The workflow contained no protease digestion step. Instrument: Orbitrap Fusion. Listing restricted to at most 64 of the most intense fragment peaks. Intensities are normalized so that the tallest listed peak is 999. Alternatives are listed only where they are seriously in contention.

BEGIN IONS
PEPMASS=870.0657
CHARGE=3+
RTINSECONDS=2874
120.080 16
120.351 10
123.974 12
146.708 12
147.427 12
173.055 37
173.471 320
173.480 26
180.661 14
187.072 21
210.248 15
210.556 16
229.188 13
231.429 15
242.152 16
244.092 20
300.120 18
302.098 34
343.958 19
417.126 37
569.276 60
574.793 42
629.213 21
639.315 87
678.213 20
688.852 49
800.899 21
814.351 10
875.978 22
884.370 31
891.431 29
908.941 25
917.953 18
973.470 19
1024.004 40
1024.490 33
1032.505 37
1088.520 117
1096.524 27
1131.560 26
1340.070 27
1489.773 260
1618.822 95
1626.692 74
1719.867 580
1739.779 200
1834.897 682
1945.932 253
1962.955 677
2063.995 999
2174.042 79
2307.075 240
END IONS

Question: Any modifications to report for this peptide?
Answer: No modifications to list.

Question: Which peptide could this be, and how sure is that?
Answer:
#1 DGEDQTQDTELVETRPAGDRTFQ (0.99)

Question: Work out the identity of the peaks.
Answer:
y8: 891.43
y10++: 574.79
y11++: 639.32
y12++: 688.85
y13: 1489.77
y14: 1618.82
y15: 1719.87
y16: 1834.90
y16++: 917.95
y17: 1962.96
y18: 2064.00
y18++: 1032.51
y19++: 1096.52
y20: 2307.08
b2: 173.06
b3: 302.10
b4: 417.13
y10-NH3: 1131.56
y14-H2O++: 800.90
y16-H2O++: 908.94
y17-NH3: 1945.93
y17-NH3++: 973.47
y19-H2O: 2174.04
b6-NH3: 629.21
int GE: 187.07
int DQ: 244.09
F immonium: 120.08

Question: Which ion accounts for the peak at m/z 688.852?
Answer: m/z: 688.852 | Ion: y12++ | Description: the last 12 residues (VETRPAGDRTFQ), charge 2+